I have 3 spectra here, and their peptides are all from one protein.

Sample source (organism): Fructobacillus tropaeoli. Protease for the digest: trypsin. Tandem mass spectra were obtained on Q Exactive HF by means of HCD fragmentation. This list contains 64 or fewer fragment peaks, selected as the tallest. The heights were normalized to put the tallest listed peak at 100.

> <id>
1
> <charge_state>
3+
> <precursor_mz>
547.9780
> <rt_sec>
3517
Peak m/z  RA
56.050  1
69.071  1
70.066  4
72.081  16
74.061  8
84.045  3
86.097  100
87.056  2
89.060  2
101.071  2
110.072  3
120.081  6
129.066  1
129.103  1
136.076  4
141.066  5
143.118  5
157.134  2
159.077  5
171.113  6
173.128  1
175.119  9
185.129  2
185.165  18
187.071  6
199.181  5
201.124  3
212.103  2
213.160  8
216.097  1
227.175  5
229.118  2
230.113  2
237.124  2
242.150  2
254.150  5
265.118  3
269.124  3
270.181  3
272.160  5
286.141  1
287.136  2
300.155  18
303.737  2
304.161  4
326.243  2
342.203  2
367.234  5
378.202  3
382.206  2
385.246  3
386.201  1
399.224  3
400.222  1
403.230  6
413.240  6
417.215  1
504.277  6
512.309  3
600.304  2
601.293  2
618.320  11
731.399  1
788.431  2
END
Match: ADLIVIGATGLNTVER
ID confidence: near certain
Explained peaks: Imm-V = 72.08, Imm-T = 74.06, Imm-E-H2O = 84.05, Imm-L/I = 86.10, Imm-N = 87.06, GA-CO internal = 101.07, GA internal = 129.07, IG-CO internal = 143.12, a2 = 159.08, IG internal = 171.11, TV-CO internal = 173.13, y1 = 175.12, IV-CO internal = 185.17, b2 = 187.07, LI-CO internal = 199.18, TV internal = 201.12, GAT-H2O internal = 212.10, IV internal = 213.16, NT internal = 216.10, LI internal = 227.18, DL internal = 229.12, GAT internal = 230.11, IGA internal = 242.15, VIG internal = 270.18, a3 = 272.16, y2-NH3 = 287.14, b3 = 300.16, y2 = 304.16, LIV internal = 326.24, DLI internal = 342.20, a4 = 385.25, y3-NH3 = 386.20, y3 = 403.23, b4 = 413.24, y4 = 504.28, b5 = 512.31, y5-H2O = 600.30, y5-NH3 = 601.29, y5 = 618.32, y6 = 731.40, y7 = 788.43

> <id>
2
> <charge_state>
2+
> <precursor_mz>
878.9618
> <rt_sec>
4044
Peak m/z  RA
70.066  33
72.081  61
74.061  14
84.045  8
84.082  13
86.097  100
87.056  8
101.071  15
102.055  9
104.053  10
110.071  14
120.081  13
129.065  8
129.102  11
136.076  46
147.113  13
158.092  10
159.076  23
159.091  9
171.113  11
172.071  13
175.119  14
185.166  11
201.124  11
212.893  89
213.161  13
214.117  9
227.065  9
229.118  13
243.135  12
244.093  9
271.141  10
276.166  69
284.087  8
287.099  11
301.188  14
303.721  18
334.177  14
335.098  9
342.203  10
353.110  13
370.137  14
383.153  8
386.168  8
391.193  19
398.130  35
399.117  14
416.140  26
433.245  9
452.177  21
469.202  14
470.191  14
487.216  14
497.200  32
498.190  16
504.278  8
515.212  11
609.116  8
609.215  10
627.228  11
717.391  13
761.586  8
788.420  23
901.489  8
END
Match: EDGNVELVIANVIDTR
ID confidence: near certain
Explained peaks: Imm-V = 72.08, Imm-T = 74.06, Imm-E-H2O = 84.05, Imm-L/I = 86.10, Imm-N = 87.06, a1 = 102.06, y1-NH3 = 158.09, GN internal = 172.07, y1 = 175.12, LV-CO internal = 185.17, VE-CO internal = 201.12, LV internal = 213.16, NV internal = 214.12, b2-H2O = 227.07, VE internal = 229.12, EL internal = 243.14, GNV internal = 271.14, y2 = 276.17, b3-H2O = 284.09, DGN internal = 287.10, VEL internal = 342.20, DGNV internal = 386.17, y3 = 391.19, b4-H2O = 398.13, b4-NH3 = 399.12, b4 = 416.14, a5 = 487.22, b5-H2O = 497.20, b5-NH3 = 498.19, y4 = 504.28, b5 = 515.21, b6-NH3 = 627.23, y6 = 717.39, y7 = 788.42

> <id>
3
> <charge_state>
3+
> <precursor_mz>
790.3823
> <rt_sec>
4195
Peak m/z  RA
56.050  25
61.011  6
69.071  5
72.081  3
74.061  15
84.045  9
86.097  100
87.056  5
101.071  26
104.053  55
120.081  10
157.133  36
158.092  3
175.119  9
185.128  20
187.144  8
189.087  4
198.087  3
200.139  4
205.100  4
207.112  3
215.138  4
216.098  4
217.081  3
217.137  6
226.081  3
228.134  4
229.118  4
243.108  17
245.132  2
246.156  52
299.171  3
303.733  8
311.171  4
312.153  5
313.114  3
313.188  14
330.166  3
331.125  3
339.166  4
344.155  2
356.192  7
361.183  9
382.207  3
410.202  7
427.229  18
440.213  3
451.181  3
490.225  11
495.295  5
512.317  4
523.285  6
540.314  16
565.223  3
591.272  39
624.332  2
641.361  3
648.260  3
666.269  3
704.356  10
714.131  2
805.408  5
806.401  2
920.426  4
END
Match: AIQNITSFDNTMIDTITEDAR
ID confidence: near certain
Explained peaks: Imm-T = 74.06, Imm-E-H2O = 84.05, Imm-L/I = 86.10, Imm-N = 87.06, Imm-Q = 101.07, Imm-M = 104.05, Imm-F = 120.08, a2 = 157.13, y1-NH3 = 158.09, y1 = 175.12, b2 = 185.13, IT-CO internal = 187.14, TS internal = 189.09, NT-H2O internal = 198.09, NI-CO internal = 200.14, IT internal = 215.14, NT internal = 216.10, DT internal = 217.08, MI-CO internal = 217.14, NI internal = 228.13, ID internal = 229.12, QN internal = 243.11, MI internal = 245.13, y2 = 246.16, IDT-H2O internal = 312.15, DNT-H2O internal = 313.11, b3 = 313.19, IDT internal = 330.17, DNT internal = 331.13, y3-NH3 = 344.16, IQN internal = 356.19, y3 = 361.18, b4-NH3 = 410.20, b4 = 427.23, TSFD internal = 451.18, y4 = 490.23, a5 = 512.32, b5-NH3 = 523.29, b5 = 540.31, y5 = 591.27, b6-NH3 = 624.33, b6 = 641.36, y6 = 704.36, y7 = 805.41, y8 = 920.43

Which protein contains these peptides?
Universal stress protein UspA (FTRO_0040140, A0A3F3HEM5).

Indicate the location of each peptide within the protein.
EDGNVELVIANVIDTR (31-46), AIQNITSFDNTMIDTITEDAR (47-67), ADLIVIGATGLNTVER (108-123).

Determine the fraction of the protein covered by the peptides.
In residues: 53 of 152, or 35%.